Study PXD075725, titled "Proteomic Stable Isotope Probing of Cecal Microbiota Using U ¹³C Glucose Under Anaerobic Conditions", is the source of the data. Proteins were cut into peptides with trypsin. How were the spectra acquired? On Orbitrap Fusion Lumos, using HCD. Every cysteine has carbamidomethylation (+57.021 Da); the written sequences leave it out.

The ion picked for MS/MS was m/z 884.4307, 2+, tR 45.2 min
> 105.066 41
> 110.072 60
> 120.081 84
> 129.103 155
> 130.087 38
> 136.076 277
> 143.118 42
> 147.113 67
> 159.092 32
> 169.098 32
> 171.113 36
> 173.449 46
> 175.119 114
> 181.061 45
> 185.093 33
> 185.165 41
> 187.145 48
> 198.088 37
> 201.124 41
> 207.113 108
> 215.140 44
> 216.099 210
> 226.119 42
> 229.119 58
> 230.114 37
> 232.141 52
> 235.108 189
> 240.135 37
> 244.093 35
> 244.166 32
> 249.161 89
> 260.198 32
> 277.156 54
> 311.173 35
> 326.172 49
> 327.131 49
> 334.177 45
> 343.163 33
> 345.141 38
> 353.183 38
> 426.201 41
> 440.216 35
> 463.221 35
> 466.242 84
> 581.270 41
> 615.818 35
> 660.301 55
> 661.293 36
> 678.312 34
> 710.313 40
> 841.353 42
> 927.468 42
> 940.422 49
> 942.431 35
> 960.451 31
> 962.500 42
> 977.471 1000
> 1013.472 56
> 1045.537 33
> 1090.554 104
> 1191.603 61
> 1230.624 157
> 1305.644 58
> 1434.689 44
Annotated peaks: 175.119 [y1], 466.242 [y3], 581.270 [y4], 710.313 [y5], 977.471 [y8], 1090.554 [y9], 1191.603 [y10], 1305.644 [y11], 1434.689 [y12], 235.108 [b2], 334.177 [b3], 463.221 [b4], 678.312 [b6], 960.451 [y8-NH3], 660.301 [b6-H2O], 207.113 [a2], 143.118 [internal AV-CO], 169.098 [internal PA], 171.113 [internal AV], 187.145 [internal TI-CO], 198.088 [internal NT-H2O], 201.124 [internal VE-CO], 215.140 [internal TI], 216.099 [internal NT], 229.119 [internal VE], 244.093 [internal EN], 327.131 [internal ENT-H2O], 343.163 [internal VEN], 345.141 [internal ENT], 136.076 [immonium Y]
Putative peptide: YAVENTIPAVEDYQR 99%
Modified residues: none
Bond coverage: 10 of 14
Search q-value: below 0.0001
Observed mass: 1766.847 Da